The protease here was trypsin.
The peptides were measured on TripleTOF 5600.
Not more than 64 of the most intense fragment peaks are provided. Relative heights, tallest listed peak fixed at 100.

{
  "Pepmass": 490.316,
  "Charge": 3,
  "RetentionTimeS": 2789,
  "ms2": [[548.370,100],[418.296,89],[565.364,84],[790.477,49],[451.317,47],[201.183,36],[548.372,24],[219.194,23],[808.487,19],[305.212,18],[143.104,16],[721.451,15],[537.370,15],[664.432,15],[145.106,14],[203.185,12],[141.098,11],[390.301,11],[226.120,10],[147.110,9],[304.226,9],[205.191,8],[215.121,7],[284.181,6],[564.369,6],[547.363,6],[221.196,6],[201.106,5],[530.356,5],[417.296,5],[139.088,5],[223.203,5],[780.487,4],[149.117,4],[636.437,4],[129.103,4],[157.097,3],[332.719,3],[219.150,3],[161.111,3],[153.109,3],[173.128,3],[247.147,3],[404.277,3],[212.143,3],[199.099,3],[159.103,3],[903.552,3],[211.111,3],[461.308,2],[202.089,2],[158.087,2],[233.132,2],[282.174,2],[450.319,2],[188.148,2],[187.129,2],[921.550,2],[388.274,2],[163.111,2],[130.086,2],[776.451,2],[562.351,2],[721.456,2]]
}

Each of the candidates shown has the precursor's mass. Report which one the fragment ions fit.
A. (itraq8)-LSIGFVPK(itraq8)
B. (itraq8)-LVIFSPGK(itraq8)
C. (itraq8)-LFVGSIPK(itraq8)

C fits best.

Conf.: 0.99
Labelled peaks:
| m/z | ion |
|---|---|
| 129.103 | internal-VG-28 |
| 157.097 | internal-VG |
| 305.212 | cleaved tag |
| 390.301 | a1 |
| 418.296 | b1 |
| 451.317 | y1 |
| 537.370 | a2 |
| 548.370 | y2 |
| 565.364 | b2 |
| 636.437 | a3 |
| 664.432 | b3 |
| 721.456 | b4 |
| 780.487 | a5 |
| 790.477 | b5-18 |
| 808.487 | b5 |
| 903.552 | b6-18 |